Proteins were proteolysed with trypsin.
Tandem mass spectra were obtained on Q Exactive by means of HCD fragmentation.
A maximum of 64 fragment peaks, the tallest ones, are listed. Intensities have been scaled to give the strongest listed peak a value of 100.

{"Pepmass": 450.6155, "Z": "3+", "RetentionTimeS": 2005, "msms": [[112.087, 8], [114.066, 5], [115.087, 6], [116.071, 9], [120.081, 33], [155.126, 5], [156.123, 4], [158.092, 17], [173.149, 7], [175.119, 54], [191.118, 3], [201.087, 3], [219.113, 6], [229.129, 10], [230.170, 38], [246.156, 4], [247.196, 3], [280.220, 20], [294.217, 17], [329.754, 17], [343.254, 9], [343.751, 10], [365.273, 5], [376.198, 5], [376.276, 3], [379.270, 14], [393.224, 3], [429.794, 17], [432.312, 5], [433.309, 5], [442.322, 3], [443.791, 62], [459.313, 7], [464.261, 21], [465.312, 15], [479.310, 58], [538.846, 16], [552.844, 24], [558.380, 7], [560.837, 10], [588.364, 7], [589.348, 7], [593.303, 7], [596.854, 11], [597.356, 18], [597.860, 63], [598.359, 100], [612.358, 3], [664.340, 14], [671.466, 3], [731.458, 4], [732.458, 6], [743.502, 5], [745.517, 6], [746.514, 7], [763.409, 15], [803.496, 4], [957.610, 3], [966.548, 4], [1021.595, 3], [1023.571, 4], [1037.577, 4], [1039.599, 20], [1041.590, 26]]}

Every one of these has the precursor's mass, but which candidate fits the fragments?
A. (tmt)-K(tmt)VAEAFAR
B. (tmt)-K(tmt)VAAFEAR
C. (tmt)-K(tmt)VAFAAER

(tmt)-K(tmt)VAEAFAR, option A. Matched ions (b and y): 15 for A, 10 for B and 8 for C.

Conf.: 0.99
Identified fragments: y1 at 175.119, y2 at 246.156, y3 at 393.224, y4 at 464.261, y5 at 593.303, y6 at 664.340, y7 at 763.409, b1++ at 294.217, b2++ at 343.751, b3++ at 379.270, b4++ at 443.791, b5 at 957.610, b5++ at 479.310, b6++ at 552.844, b7++ at 588.364, y1-NH3 at 158.092, y2-NH3 at 229.129, y3-NH3 at 376.198, int AF-CO at 191.118, int AE at 201.087, int AF at 219.113, immonium R-NH3 at 112.087, immonium F at 120.081, tag ion at 230.170